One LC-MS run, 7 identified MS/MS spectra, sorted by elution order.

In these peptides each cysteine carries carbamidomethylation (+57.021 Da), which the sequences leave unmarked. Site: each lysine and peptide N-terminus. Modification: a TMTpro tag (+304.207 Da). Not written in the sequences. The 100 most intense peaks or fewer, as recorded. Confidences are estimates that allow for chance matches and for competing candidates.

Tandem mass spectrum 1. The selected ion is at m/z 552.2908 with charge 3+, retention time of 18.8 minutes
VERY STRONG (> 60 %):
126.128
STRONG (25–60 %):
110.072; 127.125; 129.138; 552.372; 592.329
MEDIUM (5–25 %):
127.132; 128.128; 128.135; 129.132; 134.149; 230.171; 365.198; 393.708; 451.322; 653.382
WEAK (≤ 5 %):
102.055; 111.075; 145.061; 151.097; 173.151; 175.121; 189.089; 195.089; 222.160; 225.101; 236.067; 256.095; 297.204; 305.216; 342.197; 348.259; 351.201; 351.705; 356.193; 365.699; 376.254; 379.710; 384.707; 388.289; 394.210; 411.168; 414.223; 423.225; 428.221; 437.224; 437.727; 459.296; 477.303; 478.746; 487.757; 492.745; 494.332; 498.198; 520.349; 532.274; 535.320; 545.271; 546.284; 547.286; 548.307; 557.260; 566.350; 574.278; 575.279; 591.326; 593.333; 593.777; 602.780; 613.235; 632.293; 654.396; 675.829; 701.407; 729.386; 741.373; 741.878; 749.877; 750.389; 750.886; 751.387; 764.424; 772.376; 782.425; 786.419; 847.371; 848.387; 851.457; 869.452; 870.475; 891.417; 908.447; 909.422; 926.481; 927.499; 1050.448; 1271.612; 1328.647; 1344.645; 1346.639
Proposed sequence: ATDHGSESDK (0.99)
Theoretical neutral mass: 1653.8455 Da; Explained intensity: 82%; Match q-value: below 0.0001; Observed mass: 1653.851 Da; Stretches of unproven order: none
Matched peaks: 126.128 = tag reporter | 110.072 = imm(H) | 127.125 = tag reporter | 592.329 = b3 | 129.138 = tag reporter | 129.132 = tag reporter | 128.135 = tag reporter | 128.128 = tag reporter | 127.132 = tag reporter | 365.198 = b4++ | 393.708 = b5++ | 134.149 = tag reporter | 451.322 = y1 | 653.382 = y3 | 593.333 = b3 13C | 926.481 = y6 | 437.224 = b6++ | 305.216 = whole tag | 566.350 = y2 | 428.221 = b6-H2O++ | 356.193 = b4-H2O++ | 869.452 = y5 | 782.425 = y4 | 376.254 = b1 | 477.303 = b2 | 195.089 = HG internal | 365.699 = b4++ 13C | 729.386 = b4 | 394.210 = b5++ 13C | 532.274 = y7++ | 111.075 = imm(H) 13C | 384.707 = b5-H2O++ | 348.259 = a1 | 492.745 = b7-H2O++ | 546.284 = p-H2O+++ | 437.727 = b6++ 13C | 602.780 = b9++ | 145.061 = GS internal | 593.777 = b9-H2O++ | 102.055 = imm(E)

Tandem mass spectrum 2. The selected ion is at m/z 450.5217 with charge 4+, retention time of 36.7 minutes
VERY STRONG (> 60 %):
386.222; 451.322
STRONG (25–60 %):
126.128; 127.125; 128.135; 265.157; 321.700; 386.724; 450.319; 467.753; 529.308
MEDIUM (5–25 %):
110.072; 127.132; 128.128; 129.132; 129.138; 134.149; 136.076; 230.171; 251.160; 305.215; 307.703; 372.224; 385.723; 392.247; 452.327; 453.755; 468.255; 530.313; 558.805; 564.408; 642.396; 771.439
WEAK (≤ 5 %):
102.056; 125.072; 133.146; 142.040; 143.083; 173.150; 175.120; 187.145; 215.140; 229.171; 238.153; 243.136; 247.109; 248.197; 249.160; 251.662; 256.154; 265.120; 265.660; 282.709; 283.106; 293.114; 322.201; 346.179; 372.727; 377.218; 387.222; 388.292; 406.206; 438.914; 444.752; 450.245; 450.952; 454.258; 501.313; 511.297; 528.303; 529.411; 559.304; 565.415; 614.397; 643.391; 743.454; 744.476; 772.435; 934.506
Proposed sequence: SHLEYLSTLK (0.99)
Theoretical neutral mass: 1798.0486 Da; Explained intensity: 71%; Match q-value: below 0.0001; Organism: Mus musculus; Observed mass: 1798.058 Da; Stretches of unproven order: L6-T8, L9-K10
Matched peaks: 386.222 = b4++ | 529.308 = b2 | 467.753 = b5++ | 265.157 = b2++ | 126.128 = tag reporter | 128.135 = tag reporter | 127.125 = tag reporter | 321.700 = b3++ | 386.724 = b4++ 13C | 129.138 = tag reporter | 127.132 = tag reporter | 128.128 = tag reporter | 129.132 = tag reporter | 136.076 = imm(Y) | 134.149 = tag reporter | 771.439 = b4 | 468.255 = b5++ 13C | 564.408 = y2 | 110.072 = imm(H) | 392.247 = b1 | 305.215 = whole tag | 530.313 = b2 13C | 642.396 = b3 | 558.805 = b7-H2O++ | 187.145 = TL-CO internal | 501.313 = a2 | 265.660 = b2++ 13C | 322.201 = b3++ 13C | 133.146 = tag reporter | 265.120 = EY-CO internal | 934.506 = b5 | 511.297 = b2-H2O | 243.136 = LE internal | 256.154 = b2-H2O++ | 559.304 = b7-H2O++ 13C | 614.397 = a3 | 772.435 = b4 13C | 293.114 = EY internal | 282.709 = y2++ | 215.140 = TL internal | 102.056 = imm(E) | 377.218 = b4-H2O++ | 565.415 = y2 13C | 387.222 = b4++ 13C2

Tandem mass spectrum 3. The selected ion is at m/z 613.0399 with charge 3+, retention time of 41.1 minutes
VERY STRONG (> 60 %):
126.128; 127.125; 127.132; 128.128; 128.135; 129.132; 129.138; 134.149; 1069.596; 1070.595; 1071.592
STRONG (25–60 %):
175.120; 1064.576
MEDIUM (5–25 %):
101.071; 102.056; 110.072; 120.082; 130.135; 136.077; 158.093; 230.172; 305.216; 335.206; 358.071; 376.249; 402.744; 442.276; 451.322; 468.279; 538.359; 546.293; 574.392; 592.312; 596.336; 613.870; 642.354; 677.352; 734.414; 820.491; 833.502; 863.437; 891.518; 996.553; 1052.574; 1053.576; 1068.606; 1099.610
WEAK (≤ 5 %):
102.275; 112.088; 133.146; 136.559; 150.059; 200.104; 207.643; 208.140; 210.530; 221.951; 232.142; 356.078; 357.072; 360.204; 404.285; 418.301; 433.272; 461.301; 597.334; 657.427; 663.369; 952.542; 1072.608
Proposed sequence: VGLTASLAGPHAILGR (0.99)
Theoretical neutral mass: 1836.0906 Da; Explained intensity: 60%; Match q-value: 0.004; Organism: Mus musculus; Observed mass: 1836.098 Da; Stretches of unproven order: T4-S6, G9-L14
Matched peaks: 129.132 = tag reporter | 127.132 = tag reporter | 128.135 = tag reporter | 134.149 = tag reporter | 128.128 = tag reporter | 127.125 = tag reporter | 126.128 = tag reporter | 129.138 = tag reporter | 175.120 = y1 | 110.072 = imm(H) | 833.502 = b6 | 158.093 = y1-NH3 | 820.491 = y8 | 305.216 = whole tag | 130.135 = tag reporter | 891.518 = y9 | 574.392 = b3 | 461.301 = b2 | 133.146 = tag reporter | 657.427 = b4-H2O | 112.088 = imm(R-NH3) | 232.142 = y2 | 404.285 = b1

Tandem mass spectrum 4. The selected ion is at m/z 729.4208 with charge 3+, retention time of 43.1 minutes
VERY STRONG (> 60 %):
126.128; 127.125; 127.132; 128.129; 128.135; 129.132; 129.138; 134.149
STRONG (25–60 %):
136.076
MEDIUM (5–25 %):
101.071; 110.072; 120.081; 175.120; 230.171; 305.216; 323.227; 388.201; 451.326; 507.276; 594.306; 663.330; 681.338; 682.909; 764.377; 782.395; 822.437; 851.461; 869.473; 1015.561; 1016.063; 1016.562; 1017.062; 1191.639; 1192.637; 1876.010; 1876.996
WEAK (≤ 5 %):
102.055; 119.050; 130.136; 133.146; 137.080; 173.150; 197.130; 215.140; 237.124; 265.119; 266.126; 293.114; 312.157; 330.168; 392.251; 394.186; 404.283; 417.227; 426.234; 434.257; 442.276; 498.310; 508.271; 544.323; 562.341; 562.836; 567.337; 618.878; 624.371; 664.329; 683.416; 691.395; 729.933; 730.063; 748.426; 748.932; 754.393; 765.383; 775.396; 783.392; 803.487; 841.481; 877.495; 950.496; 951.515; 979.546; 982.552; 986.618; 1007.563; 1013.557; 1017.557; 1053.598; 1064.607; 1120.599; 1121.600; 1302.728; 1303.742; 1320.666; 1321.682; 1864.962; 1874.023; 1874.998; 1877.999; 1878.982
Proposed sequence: EKEAGLQMFGQLAR (0.90)
Theoretical neutral mass: 2185.2175 Da; Explained intensity: 71%; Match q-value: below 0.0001; Organism: Mus musculus; Observed mass: 2185.241 Da; Stretches of unproven order: G10-A13
Matched peaks: 128.129 = tag reporter | 129.132 = tag reporter | 127.125 = tag reporter | 128.135 = tag reporter | 126.128 = tag reporter | 129.138 = tag reporter | 127.132 = tag reporter | 134.149 = tag reporter | 175.120 = y1 | 120.081 = imm(F) | 682.909 = b7++ | 305.216 = whole tag | 1191.639 = y11 | 1192.637 = y11 13C | 822.437 = y7 | 101.071 = imm(Q) | 130.136 = tag reporter | 683.416 = b7++ 13C | 1120.599 = y10 | 434.257 = b1 | 562.341 = b5++ | 691.395 = y6 | 1121.600 = y10 13C | 950.496 = y8 | 618.878 = b6++ | 748.426 = b8++ | 102.055 = imm(E) | 544.323 = y5 | 133.146 = tag reporter | 748.932 = b8++ 13C | 498.310 = b3++ | 1320.666 = y12 | 841.481 = b10-H2O++

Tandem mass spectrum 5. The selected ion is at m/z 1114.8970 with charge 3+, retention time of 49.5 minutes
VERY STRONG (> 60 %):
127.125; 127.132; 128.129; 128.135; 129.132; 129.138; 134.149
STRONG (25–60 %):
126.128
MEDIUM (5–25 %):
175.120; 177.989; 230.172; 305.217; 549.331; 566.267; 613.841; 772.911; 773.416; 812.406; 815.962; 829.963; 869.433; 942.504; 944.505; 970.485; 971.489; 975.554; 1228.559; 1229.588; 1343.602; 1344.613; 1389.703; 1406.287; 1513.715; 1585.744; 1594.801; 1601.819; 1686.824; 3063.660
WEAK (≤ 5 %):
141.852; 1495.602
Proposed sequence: NMKDEGFNITAGIDEETGFVYGGNR (0.90)
Theoretical neutral mass: 3341.6484 Da; Explained intensity: 86%; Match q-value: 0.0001; Organism: Mus musculus; Observed mass: 3341.669 Da; Stretches of unproven order: N1-D4, G6-N8, I9-A11, G12-I13, F19-V20, Y21-N24
Matched peaks: 134.149 = tag reporter | 127.125 = tag reporter | 128.135 = tag reporter | 129.132 = tag reporter | 129.138 = tag reporter | 127.132 = tag reporter | 128.129 = tag reporter | 126.128 = tag reporter | 772.911 = b8++ | 773.416 = b8++ 13C | 1228.559 = y11 | 869.433 = y8 | 305.217 = whole tag | 566.267 = y5 | 1513.715 = y14 | 549.331 = b4++ | 970.485 = y9 | 175.120 = y1 | 1343.602 = y12 | 1344.613 = y12 13C | 812.406 = y7 | 971.489 = y9 13C | 613.841 = b5++

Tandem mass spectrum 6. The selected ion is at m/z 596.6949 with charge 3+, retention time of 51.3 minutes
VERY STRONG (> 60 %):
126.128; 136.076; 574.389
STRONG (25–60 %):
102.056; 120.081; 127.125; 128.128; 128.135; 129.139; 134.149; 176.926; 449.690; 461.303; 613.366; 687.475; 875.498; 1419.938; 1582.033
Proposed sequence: GVLIEPVYPDIIR (0.90)
Theoretical neutral mass: 1787.0518 Da; Explained intensity: 77%; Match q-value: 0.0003; Organism: Mus musculus; Observed mass: 1787.063 Da; Stretches of unproven order: G1-V2, E5-P6, V7-Y8, P9-R13
Matched peaks: 574.389 = b3 | 136.076 = imm(Y) | 126.128 = tag reporter | 128.135 = tag reporter | 134.149 = tag reporter | 129.139 = tag reporter | 128.128 = tag reporter | 461.303 = b2 | 102.056 = imm(E) | 613.366 = y5 | 687.475 = b4 | 875.498 = y7 | 127.125 = tag reporter

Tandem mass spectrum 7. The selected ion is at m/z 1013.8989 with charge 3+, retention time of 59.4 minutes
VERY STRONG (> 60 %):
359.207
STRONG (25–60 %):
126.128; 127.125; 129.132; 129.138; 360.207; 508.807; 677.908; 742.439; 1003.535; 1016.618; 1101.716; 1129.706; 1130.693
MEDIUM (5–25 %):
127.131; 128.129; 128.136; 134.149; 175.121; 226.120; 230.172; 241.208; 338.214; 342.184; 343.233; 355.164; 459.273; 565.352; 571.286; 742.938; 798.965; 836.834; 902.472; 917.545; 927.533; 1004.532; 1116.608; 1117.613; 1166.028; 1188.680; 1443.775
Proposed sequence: RVDIEVLPQELQQALTFALPDPSR (0.99)
Theoretical neutral mass: 3038.6725 Da; Explained intensity: 85%; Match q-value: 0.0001; Organism: Mus musculus; Observed mass: 3038.675 Da; Stretches of unproven order: R1-D3, I4-E5, P8-Q9, Q12-A14, F17-L19, P20-D21, P22-S23
Matched peaks: 359.207 = y3 | 1129.706 = b7 | 508.807 = b6++ | 742.439 = b10++ | 677.908 = b9++ | 129.138 = tag reporter | 126.128 = tag reporter | 127.125 = tag reporter | 129.132 = tag reporter | 360.207 = y3 13C | 1003.535 = y9 | 1016.618 = b6 | 565.352 = b7++ | 226.120 = PQ internal | 917.545 = b5 | 134.149 = tag reporter | 128.136 = tag reporter | 571.286 = y5 | 459.273 = b5++ | 902.472 = y8 | 128.129 = tag reporter | 1116.608 = y10 | 127.131 = tag reporter | 1443.775 = y13 | 798.965 = b11++ | 175.121 = y1 | 338.214 = b3++ | 355.164 = PQE internal | 1117.613 = y10 13C | 1004.532 = y9 13C | 742.938 = b10++ 13C | 342.184 = y3-NH3

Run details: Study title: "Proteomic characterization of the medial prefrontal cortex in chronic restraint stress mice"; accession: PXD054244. The sample comes from Mus musculus. Sample conditions: material: medial prefrontal cortex. For digestion, trypsin was used. MS/MS acquired on Orbitrap Fusion Lumos.